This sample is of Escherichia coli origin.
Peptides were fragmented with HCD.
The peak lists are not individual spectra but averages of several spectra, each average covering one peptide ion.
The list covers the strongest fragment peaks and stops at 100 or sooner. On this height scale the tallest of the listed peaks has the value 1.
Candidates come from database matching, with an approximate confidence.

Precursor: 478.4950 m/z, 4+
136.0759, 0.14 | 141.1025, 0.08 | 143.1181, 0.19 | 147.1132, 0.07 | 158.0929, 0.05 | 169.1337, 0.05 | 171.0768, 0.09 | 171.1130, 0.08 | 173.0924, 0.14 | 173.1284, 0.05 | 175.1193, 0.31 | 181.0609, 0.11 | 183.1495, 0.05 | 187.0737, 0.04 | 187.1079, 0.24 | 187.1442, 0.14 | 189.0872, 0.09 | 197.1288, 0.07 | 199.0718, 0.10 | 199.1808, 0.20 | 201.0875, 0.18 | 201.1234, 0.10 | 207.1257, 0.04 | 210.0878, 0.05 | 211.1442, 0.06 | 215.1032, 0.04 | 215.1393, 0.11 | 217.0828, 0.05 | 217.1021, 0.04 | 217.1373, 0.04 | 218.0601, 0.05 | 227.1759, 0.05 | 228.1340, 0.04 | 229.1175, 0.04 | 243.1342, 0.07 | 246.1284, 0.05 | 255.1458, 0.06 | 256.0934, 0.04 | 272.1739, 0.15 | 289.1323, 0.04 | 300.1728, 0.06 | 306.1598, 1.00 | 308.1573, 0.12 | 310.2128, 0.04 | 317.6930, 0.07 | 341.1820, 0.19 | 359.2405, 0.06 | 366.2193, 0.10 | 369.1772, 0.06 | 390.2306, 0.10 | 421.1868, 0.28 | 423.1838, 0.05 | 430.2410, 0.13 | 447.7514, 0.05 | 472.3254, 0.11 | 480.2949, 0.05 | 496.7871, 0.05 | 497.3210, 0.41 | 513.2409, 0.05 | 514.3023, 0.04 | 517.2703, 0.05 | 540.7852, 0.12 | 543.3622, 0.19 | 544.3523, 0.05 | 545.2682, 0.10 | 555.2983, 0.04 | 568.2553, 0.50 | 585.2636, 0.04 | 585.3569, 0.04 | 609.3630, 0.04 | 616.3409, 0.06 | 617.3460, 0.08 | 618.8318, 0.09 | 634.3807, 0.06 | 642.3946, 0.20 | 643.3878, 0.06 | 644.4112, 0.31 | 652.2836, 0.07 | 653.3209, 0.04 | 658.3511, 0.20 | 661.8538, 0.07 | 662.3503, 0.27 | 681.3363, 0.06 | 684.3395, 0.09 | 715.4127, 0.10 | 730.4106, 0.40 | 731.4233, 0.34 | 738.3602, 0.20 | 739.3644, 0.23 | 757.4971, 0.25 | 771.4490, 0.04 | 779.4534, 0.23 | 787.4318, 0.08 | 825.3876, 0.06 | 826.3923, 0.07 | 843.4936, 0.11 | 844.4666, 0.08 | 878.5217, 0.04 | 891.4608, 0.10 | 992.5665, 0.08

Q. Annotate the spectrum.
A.
175.1193  y1
272.1739  y2
497.3210  y4
634.3807  y5
317.6930  y5²⁺
366.2193  y6²⁺
447.7514  y7²⁺
540.7852  y9²⁺
197.1288  b2
310.2128  b3
555.2983  b5
684.3395  b6
158.0929  y1-NH3
255.1458  y2-NH3
480.2949  y4-NH3
169.1337  a2
136.0759  Imm-Y

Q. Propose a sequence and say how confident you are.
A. VPLMNEFGEYPHPKPR - confident

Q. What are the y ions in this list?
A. y1, y2, y4, y5, y6, y7 and y9.

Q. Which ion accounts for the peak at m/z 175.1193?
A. m/z 175.1193 = y1; the last residue (R), charge 1+.

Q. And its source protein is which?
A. Evolved beta-galactosidase subunit alpha (ebgA, P06864), residues 493 to 508.